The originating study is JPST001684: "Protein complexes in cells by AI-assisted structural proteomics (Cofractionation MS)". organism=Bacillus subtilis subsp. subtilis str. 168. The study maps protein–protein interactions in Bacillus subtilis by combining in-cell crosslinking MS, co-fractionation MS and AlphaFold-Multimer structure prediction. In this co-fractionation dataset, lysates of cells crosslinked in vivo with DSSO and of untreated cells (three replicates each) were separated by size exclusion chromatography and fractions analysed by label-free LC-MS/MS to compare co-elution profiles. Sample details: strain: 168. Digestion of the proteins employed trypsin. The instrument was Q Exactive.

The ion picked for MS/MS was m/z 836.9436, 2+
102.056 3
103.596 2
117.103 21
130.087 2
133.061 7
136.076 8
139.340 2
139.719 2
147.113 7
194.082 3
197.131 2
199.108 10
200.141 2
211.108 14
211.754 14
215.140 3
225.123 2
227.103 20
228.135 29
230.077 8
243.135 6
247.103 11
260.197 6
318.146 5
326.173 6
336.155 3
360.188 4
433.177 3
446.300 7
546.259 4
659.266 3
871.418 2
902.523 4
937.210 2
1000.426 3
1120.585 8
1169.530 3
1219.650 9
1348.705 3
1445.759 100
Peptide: VQPEVW(diox)DVLESVIK
How sure: 90%
Elemental formula: C76H121N17O25
Precursor error: +0.4 ppm
Matched intensity: 72%
Backbone bonds with an ion: 8 of 13
Precursor neutral mass: 1671.873 Da
Order taken from the database: V1-Q2, D7-E10, S11-V12
Annotated peaks:
102.06,E immonium
130.09,y1-NH3
147.11,y1
199.11,int(PE-CO)
200.14,a2
211.11,b2-NH3
215.14,int(LE-CO)
225.12,int(LE-H2O)
227.10,int(PE)
228.14,b2
243.14,int(LE)
260.20,y2
318.15,int(VW(diox))
326.17,int(PEV)
446.30,y4
546.26,int(W(diox)DVL)
659.27,int(PEVW(diox)D)
902.52,y8
1120.59,y9
1219.65,y10
1348.71,y11
1445.76,y12